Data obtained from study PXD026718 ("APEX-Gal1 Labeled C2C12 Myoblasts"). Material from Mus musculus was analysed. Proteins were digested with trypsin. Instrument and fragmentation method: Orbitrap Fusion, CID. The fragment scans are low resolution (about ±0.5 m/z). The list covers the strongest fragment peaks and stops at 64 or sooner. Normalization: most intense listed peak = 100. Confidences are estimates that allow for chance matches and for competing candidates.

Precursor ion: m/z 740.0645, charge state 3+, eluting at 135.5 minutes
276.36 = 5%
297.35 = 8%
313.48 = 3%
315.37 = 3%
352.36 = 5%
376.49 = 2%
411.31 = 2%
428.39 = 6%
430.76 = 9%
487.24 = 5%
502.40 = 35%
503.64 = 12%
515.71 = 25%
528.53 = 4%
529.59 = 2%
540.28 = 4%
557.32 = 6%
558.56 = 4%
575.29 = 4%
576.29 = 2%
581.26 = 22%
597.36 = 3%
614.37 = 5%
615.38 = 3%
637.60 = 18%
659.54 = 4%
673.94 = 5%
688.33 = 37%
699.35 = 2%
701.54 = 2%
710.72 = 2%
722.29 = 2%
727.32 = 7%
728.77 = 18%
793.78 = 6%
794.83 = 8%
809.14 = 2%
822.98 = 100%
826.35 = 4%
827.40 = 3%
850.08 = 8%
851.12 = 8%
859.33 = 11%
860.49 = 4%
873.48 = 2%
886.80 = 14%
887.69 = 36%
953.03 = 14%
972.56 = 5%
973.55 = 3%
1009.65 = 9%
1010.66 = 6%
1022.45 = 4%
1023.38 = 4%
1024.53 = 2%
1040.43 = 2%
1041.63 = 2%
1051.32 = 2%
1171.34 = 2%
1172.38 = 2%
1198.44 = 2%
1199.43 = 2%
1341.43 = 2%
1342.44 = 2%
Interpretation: EANMEGIVTIMGLK(+229.16)PETR
Assignment confidence: high, 99%
Elemental formula: C92[13C]4H165N24[15N]O30S2 | Source protein: Neural cell adhesion molecule 1 (Ncam1, P13595) | Organism: Mus musculus | Observed mass: 2217.172 Da | Order taken from the database: E1-A2, N3-M4, G6-V8, L13-K14, P15-E16
Explained peaks: y_2 276.36; y_4 502.40; y_7++ 515.71; b_5-H2O 557.32; b_5 575.29; y_8++ 581.26; y_9++ 637.60; y_10++ 688.33; b_7-H2O 727.32; y_11-H2O++ or y_11-NH3++ 728.77; y_13++ 822.98; b_8-H2O 826.35; y_5 or b_14++ 859.33; y_14++ 886.80; y_6 972.56; y_6 13C 973.55; y_16++ 1009.65; b_17++ 1022.45